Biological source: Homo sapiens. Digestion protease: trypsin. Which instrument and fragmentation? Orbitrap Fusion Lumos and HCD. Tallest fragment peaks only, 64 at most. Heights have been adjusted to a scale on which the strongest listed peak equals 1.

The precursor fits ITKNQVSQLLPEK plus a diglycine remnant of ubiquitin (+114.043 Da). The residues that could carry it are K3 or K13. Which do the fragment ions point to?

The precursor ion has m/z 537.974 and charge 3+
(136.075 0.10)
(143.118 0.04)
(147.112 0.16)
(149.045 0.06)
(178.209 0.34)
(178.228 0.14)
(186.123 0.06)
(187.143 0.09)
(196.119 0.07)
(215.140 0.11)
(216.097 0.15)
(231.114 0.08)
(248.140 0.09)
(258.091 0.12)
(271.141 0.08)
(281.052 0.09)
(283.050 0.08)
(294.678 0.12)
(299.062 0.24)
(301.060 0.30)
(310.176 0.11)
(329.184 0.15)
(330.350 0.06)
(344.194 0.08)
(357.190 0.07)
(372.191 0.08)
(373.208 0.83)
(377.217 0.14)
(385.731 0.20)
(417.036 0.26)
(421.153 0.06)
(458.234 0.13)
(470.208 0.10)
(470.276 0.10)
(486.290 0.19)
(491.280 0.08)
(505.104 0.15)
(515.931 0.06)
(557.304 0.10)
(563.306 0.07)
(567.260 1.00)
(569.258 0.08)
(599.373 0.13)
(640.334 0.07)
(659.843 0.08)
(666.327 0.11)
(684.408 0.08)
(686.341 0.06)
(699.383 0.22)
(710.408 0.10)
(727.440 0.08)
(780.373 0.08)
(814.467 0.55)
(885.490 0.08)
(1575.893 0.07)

The evidence from y3 at 373.208, y4 at 486.290 and y7 at 814.467 fits K3 and not K13. The answer is K3, corresponding to ITK(gg)NQVSQLLPEK.

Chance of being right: 99%
Interpreted peaks:
m/z 147.112: y1
m/z 187.143: a2
m/z 215.140: b2
m/z 329.184: internal-SQL
m/z 373.208: y3
m/z 458.234: internal-TK(gg)N
m/z 486.290: y4
m/z 599.373: y5
m/z 699.383: b5
m/z 710.408: y6-NH3
m/z 727.440: y6
m/z 814.467: y7
m/z 885.490: b7